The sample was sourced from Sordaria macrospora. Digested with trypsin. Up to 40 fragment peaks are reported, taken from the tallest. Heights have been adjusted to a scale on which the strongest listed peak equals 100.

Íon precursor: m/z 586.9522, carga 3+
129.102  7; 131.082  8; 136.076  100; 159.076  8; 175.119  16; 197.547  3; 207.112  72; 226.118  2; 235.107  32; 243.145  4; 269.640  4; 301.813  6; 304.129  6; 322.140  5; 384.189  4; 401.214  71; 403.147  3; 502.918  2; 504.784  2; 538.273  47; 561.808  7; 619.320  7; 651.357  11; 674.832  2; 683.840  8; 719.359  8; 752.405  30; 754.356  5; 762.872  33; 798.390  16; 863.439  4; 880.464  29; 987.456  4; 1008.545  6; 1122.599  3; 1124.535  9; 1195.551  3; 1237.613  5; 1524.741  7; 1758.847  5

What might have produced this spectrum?
YASAEDNKQTIHPER 99%

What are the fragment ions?
ion	m/z
internal AS-CO	131.082
immonium Y	136.076
internal AS	159.076
y1	175.119
a2	207.112
b2	235.107
internal NK	243.145
y4^2+	269.640
b3-H2O	304.129
b3	322.140
y3-NH3	384.189
y3	401.214
internal SAED	403.147
y8^2+	504.784
y4	538.273
y9^2+	561.808
y10^2+	619.320
y5	651.357
y11-H2O^2+	674.832
y11^2+	683.840
y12^2+	719.359
y6	752.405
y13-NH3^2+	754.356
y13^2+	762.872
y14^2+	798.390
y7-NH3	863.439
y7	880.464
y9	1122.599
y13	1524.741
precursor	1758.847

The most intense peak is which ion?
mz=136.076; ion=immonium Y; description=the immonium ion of tyrosine

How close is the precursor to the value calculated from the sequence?
Error +0.8 ppm vs. calculated m/z 586.9517.

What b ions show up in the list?
b2 and b3.